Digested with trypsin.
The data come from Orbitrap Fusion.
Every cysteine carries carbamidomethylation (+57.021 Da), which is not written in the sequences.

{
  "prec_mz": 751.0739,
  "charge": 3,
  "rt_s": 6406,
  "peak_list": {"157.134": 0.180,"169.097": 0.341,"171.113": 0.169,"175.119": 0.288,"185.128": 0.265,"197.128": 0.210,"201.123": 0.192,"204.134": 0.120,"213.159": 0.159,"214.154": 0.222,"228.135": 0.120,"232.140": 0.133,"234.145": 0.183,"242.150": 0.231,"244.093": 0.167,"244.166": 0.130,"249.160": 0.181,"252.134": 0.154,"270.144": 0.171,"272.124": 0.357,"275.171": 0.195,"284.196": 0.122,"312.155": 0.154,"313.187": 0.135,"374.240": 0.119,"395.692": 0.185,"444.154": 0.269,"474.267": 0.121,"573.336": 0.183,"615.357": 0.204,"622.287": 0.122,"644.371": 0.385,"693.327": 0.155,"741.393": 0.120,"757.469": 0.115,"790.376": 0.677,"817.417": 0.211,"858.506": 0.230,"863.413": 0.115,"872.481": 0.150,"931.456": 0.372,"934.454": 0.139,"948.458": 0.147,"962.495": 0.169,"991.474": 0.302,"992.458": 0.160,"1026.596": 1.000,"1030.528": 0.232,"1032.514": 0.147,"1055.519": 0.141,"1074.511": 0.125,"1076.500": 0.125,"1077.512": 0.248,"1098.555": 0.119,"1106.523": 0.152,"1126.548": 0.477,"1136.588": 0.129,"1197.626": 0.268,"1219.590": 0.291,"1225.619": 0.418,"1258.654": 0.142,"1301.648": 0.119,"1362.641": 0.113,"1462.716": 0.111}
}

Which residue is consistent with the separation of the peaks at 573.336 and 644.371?
The residue matching the gap of 71.035 is alanine (A), residue mass 71.037.

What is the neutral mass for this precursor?
A neutral mass of 2250.200 Da follows from (m/z − 1.00728) × 3.

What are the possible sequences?
AVEQDIRDAGAVPATIAVIEGR (99%)

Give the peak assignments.
b2 = 171.113 | y1 = 175.119 | int GAV = 228.135 | y2 = 232.140 | int DAG = 244.093 | int PAT-18 = 252.134 | int PAT = 270.144 | int IAV = 284.196 | y4 = 474.267 | y5 = 573.336 | y6 = 644.371 | y8 = 858.506 | y10 = 1026.596 | b21-17^2 = 1030.528 | b10 = 1055.519 | a11 = 1098.555 | b11 = 1126.548 | a12 = 1197.626 | b12 = 1225.619
Another precursor seems to contribute: VGDLEFRLCELEPACDISK, 3+, precursor 751.03. Ions: y2 = 234.145 | b3 = 272.124 | y5 = 622.287 | y6 = 693.327 | y7 = 790.376 | b7 = 817.417